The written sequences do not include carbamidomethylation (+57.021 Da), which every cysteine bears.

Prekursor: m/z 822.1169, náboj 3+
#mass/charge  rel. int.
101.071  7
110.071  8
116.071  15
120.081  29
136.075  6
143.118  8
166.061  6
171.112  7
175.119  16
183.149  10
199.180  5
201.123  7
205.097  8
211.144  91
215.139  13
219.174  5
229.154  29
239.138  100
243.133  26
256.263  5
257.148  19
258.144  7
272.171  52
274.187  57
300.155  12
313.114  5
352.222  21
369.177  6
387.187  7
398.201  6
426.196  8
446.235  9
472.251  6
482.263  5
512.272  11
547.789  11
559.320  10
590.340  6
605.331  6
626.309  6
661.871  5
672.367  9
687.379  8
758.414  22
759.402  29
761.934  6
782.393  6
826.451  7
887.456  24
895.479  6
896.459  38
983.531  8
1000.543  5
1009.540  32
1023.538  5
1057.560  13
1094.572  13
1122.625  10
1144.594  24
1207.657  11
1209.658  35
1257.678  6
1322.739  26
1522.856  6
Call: (+42.01)-TLLEGSGLESIISIIHSSLAEPR [99%]
Calculated mass: 2463.3221 Da; Explained intensity: 56%; Bonds covered: 14 of 22; Residues the ladder does not order: T1-L2, L3-E4, G5-L8, S10-I11, S18-L19, A20-E21
Fragment ions: b2-H2O 239.138 | y2 272.171 | y8 896.459 | y11 1209.658 | y9 1009.540 | a2 229.154 | y7 759.402 | y12 1322.739 | internal-LE 243.133 | b3-H2O 352.222 | b2 257.148 | y1 175.119 | a1 116.071 | internal-LE-CO 215.139 | internal-LEG 300.155 | y10 1122.625 | y6 672.367 | y19^2 983.531 | imm(H) 110.071 | internal-GL-CO 143.118 | y15^2 826.451 | internal-SGL 258.144 | internal-GL 171.112 | internal-LEGS 387.187 | internal-SI 201.123 | y11^2 605.331 | y14^2 761.934 | y4 472.251 | y14 1522.856 | y12^2 661.871

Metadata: The sample derives from Homo sapiens. Conditions of this sample: run type: fraction series; strain: MHCC97H; material: cells; health: hepatocellular carcinoma; method: Q Exactive, data-dependent LC-MS/MS. Fragmentation was done with HCD.